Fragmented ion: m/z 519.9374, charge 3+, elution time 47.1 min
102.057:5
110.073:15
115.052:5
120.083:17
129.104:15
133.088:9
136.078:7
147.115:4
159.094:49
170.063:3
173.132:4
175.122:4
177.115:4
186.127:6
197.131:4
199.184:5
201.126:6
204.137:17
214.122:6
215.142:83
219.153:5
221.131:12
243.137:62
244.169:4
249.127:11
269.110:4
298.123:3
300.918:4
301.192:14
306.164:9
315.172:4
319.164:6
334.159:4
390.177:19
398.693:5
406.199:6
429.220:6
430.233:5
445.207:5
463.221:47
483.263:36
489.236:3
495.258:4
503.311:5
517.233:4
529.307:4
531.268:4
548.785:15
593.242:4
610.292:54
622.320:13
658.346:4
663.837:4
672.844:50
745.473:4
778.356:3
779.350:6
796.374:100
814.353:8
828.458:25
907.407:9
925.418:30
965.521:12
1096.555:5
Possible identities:
1. GGVTFMHGLEVEGPK, near certain, 99%
Modified residues: none
Calculated monoisotopic mass: 1556.7657 Da
Precursor error: +15.8 ppm
Matched intensity: 30%
Precursor neutral mass: 1556.790 Da
Stretches of unproven order: G8-L9
Fragment annotation: 672.84 = y12²⁺, 483.26 = y9²⁺, 828.46 = y8, 120.08 = immonium F, 548.79 = y10²⁺, 129.10 = y1-H2O, 110.07 = immonium H, 301.19 = y3, 622.32 = y11²⁺, 965.52 = y9, 214.12 = b3, 186.13 = a3, 1096.56 = y10, 115.05 = b2, 102.06 = immonium E, 430.23 = y4, 663.84 = y12-H2O²⁺, 244.17 = y2, 147.12 = y1, 529.31 = y5, 658.35 = y6, 315.17 = b4, 517.23 = internal TFMH

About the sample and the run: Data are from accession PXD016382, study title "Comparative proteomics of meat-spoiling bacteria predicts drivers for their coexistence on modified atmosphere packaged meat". The protease here was trypsin. Acquisition: HCD on Q Exactive HF-X.